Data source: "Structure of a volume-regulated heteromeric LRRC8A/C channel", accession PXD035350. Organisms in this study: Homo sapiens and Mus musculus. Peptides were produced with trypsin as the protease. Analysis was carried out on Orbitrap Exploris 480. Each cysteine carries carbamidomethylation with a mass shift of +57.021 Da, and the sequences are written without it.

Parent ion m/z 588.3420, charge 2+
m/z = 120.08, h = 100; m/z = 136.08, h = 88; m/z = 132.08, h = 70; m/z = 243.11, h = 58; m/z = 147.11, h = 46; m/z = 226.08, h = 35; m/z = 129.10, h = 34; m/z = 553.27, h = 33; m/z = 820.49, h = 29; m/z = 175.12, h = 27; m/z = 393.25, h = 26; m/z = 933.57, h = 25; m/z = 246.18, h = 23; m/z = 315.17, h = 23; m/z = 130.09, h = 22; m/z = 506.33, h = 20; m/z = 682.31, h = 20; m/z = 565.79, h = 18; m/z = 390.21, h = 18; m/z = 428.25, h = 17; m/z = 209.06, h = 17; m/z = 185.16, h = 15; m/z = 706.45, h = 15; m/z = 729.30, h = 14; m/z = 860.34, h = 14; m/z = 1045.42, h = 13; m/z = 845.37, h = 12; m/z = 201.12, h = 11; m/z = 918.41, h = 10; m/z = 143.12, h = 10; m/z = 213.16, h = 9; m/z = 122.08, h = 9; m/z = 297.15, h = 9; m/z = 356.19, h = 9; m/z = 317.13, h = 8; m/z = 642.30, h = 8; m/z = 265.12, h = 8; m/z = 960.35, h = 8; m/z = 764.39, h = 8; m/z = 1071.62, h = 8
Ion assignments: 147.11 y1 +K, 246.18 y2 +V, 393.25 y3 +F, 506.33 y4 +L, 706.45 y6 +SL, 820.49 y7 +N, 933.57 y8 +I, 243.11 b2 +NQ, 356.19 b3 +I, 129.10 y1-H2O, 130.09 y1-NH3, 226.08 b2-NH3, 201.12 int(SL), 297.15 int(INS-H2O), 315.17 int(INS), 428.25 int(INSL), 120.08 imm F
Best match: NQINSLLFVK
Reliability: 0.99
Modified residues: none
Molecular formula: C54H90N14O15
Mass error: -1.3 ppm
Share of listed intensity explained: 53%
Backbone bonds with an ion: 7 of 9
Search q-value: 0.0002
Precursor neutral mass: 1174.669 Da
Order not fixed by the main ion series: N1-Q2, S5-L6
Another precursor seems to contribute: FAQHGTFEYEYSQR/3 at m/z 588.27, with 175.12 y1, 390.21 y3, 553.27 y4, 642.30 b6, 682.31 y5, 845.37 y6, 918.41 b8